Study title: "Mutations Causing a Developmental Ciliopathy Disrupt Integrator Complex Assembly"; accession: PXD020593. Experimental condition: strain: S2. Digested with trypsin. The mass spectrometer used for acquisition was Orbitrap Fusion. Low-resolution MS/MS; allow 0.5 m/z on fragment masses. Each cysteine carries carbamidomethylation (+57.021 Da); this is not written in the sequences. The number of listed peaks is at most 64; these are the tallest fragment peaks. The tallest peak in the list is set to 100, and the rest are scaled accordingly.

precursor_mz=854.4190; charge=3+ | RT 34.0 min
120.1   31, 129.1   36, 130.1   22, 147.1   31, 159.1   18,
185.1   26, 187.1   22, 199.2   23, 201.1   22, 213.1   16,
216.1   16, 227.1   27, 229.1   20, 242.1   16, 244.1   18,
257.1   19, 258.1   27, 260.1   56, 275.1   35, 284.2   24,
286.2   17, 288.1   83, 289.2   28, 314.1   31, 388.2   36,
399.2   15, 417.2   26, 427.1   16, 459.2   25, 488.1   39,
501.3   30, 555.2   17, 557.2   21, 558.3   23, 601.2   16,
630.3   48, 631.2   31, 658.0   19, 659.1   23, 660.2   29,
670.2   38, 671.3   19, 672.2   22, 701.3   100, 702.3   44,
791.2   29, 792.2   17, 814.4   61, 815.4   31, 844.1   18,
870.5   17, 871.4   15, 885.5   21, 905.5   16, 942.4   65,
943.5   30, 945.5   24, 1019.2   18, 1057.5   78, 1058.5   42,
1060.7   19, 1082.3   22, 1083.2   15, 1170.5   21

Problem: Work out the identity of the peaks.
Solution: [(129.1, "y1-H2O"), (147.1, "y1"), (159.1, "imm(W)"), (257.1, "y2-H2O"), (258.1, "y2-NH3"), (260.1, "a2"), (275.1, "y2"), (288.1, "b2"), (388.2, "y3"), (417.2, "b3"), (488.1, "b4"), (501.3, "y4"), (601.2, "b5"), (630.3, "y5"), (701.3, "y6"), (702.3, "y6 13C"), (814.4, "y7"), (815.4, "y7 13C"), (885.5, "y8"), (942.4, "y9"), (943.5, "y9 13C"), (1057.5, "y10"), (1058.5, "y10 13C"), (1170.5, "y11")]

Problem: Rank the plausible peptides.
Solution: TWEAIKDDEDGMLDGAIAEIIQK [0.99]

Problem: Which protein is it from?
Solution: General transcription factor IIH subunit (Ssl1, Q9VNP8, Drosophila melanogaster), residues 21 to 43.

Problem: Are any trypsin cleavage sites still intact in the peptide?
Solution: missed=1; after K6.